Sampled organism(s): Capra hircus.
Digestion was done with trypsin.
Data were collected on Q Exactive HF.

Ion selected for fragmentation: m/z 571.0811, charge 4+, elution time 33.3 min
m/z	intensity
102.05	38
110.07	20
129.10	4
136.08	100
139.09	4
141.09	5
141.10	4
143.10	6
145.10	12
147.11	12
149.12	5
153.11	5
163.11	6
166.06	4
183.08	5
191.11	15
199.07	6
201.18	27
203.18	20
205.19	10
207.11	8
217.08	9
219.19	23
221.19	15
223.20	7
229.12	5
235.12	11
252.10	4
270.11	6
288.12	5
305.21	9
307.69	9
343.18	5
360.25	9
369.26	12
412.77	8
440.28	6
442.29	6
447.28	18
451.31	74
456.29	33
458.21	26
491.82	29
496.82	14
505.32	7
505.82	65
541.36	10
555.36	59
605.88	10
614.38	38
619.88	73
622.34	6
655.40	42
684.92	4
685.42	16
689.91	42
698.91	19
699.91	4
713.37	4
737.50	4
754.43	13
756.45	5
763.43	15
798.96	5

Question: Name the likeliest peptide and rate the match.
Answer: [+304.2054]-K[+304.2054]SSVVEASEAAYK[+304.2054], probability 0.99

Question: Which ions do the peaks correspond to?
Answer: [(102.05, "imm. E"), (136.08, "imm. Y"), (199.07, "internal SE-H2O"), (217.08, "internal SE"), (229.12, "internal VE"), (270.11, "internal EAS-H2O"), (288.12, "internal EAS"), (305.21, "cleaved tag"), (307.69, "y2++"), (369.26, "b1++"), (412.77, "b2++"), (447.28, "b3-H2O++"), (451.31, "y1+"), (456.29, "b3++"), (496.82, "b4-H2O++"), (505.82, "b4++"), (555.36, "b5++"), (614.38, "y2+"), (619.88, "b6++"), (655.40, "b7++"), (685.42, "y3+"), (689.91, "b8-H2O++"), (698.91, "b8++"), (737.50, "b1+"), (754.43, "b9-H2O++"), (756.45, "y4+"), (763.43, "b9++"), (798.96, "b10++")]

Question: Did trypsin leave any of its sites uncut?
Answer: 1; cleavage was missed after K1.

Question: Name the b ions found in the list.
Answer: b1, b2, b3, b4, b5, b6, b7, b8, b9 and b10.

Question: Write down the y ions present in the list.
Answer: y1, y2, y3 and y4.

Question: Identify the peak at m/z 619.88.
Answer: The peak at m/z 619.88 is the ion b6++, which here means the first 6 residues (KSSVVE), charge 2+.